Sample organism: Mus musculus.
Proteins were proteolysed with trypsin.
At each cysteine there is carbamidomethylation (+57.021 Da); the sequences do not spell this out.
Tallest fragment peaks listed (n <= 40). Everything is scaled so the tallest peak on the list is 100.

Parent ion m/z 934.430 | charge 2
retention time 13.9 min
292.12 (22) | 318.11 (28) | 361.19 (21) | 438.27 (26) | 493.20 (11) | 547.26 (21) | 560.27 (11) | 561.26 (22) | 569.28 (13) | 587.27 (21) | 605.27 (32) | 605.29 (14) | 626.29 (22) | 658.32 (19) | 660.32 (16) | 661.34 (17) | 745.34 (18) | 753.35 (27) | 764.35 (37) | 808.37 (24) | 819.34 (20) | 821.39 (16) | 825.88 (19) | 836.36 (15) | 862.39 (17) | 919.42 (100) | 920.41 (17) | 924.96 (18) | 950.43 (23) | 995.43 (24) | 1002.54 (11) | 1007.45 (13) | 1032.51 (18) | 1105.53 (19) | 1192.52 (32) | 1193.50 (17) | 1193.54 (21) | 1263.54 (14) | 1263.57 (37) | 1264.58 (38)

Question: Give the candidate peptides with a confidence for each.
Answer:
#1 EAYQIACLGVTDADWR, 99%

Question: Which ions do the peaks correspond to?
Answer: int YQ at 292.12 | y2 at 361.19 | y4 at 547.26 | b5-H2O at 587.27 | b5 at 605.29 | b6-H2O at 658.32 | b7-NH3 at 819.34 | y14-NH3^2 at 825.88 | b7 at 836.36 | y7 at 862.39 | y8 at 919.42 | y9 at 1032.51 | b10 at 1105.53 | y10 at 1192.52 | y11 at 1263.57 | y11 isotope at 1264.58

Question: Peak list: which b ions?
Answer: b5, b7 and b10.

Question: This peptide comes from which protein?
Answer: Intraflagellar transport protein 122 homolog (Ift122, Q6NWV3), residues 573 to 588.

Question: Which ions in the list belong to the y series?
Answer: y2, y4, y7, y8, y9, y10 and y11.